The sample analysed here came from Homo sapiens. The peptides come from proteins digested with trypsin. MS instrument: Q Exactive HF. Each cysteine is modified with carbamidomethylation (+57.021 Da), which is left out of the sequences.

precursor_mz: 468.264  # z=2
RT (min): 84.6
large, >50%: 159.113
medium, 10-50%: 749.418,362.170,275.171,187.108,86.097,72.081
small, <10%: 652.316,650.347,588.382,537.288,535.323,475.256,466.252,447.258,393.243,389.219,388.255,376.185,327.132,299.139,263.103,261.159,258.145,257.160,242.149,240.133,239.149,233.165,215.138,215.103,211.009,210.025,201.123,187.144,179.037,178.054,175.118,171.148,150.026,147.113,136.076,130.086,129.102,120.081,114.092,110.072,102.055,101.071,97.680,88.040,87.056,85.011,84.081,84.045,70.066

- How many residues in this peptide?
  The peptide has 8 residues.

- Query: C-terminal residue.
  That is lysine (K).

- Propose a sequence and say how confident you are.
  SVVDFIQK
Probability: 0.99
Not ruled out: -

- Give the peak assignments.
  72.081 -> V immonium, 84.045 -> Q-NH3 immonium, 84.081 -> K-NH3 immonium, 86.097 -> L/I immonium, 88.040 -> D immonium, 101.071 -> Q immonium, 120.081 -> F immonium, 129.102 -> y1-H2O, 130.086 -> y1-NH3, 147.113 -> y1, 159.113 -> a2, 187.108 -> b2, 215.103 -> internal-VD, 233.165 -> internal-FI-CO, 242.149 -> internal-IQ, 257.160 -> y2-H2O, 258.145 -> y2-NH3, 261.159 -> internal-FI, 263.103 -> internal-DF, 275.171 -> y2, 362.170 -> internal-VDF, 376.185 -> internal-DFI, 388.255 -> y3, 389.219 -> internal-FIQ, 475.256 -> internal-VDFI, 535.323 -> y4, 650.347 -> y5, 749.418 -> y6

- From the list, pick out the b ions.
  b2.

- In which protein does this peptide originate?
  Carboxypeptidase A4 (CPA4, Q9UI42), residues 290 to 297.

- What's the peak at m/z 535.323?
  Ion: y4. m/z: 535.323. Corresponds to the last 4 residues (FIQK), charge 1+.